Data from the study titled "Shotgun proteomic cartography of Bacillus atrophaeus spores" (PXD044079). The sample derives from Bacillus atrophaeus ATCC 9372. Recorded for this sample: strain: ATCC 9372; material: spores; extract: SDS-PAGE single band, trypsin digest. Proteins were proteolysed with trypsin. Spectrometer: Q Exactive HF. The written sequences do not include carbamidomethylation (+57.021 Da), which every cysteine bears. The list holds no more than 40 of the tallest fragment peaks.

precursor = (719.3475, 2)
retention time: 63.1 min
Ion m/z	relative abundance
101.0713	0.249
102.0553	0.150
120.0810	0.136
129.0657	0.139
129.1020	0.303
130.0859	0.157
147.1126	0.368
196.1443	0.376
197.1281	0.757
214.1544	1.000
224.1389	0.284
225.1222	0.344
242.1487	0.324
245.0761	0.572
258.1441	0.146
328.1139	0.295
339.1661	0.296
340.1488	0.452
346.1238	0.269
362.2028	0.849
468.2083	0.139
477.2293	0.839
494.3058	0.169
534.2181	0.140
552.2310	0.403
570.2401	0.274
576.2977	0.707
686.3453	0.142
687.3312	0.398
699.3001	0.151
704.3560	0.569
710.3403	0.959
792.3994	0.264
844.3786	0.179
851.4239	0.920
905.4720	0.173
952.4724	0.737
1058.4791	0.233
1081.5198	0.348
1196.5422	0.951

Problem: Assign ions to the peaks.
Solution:
147.11 → y1
362.20 → y3
477.23 → y4
576.30 → y5
704.36 → y6
851.42 → y7
952.47 → y8
1081.52 → y9
1196.54 → y10
242.15 → b2
129.10 → y1-H2O
130.09 → y1-NH3
258.14 → y2-NH3
686.35 → y6-H2O
687.33 → y6-NH3
224.14 → b2-H2O
225.12 → b2-NH3
339.17 → b3-H2O
340.15 → b3-NH3
468.21 → b4-H2O
570.24 → b5-NH3
844.38 → b7-H2O
1058.48 → b9-H2O
101.07 → a1
214.15 → a2
710.34 → precursor-H2O(2+)
245.08 → internal DE
328.11 → internal DET-H2O
346.12 → internal DET
102.06 → Imm-E
120.08 → Imm-F

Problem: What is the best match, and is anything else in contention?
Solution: {"QLDETFQVDSQK": 0.99}

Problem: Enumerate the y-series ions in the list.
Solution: y1, y3, y4, y5, y6, y7, y8, y9 and y10.

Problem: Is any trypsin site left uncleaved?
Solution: Zero.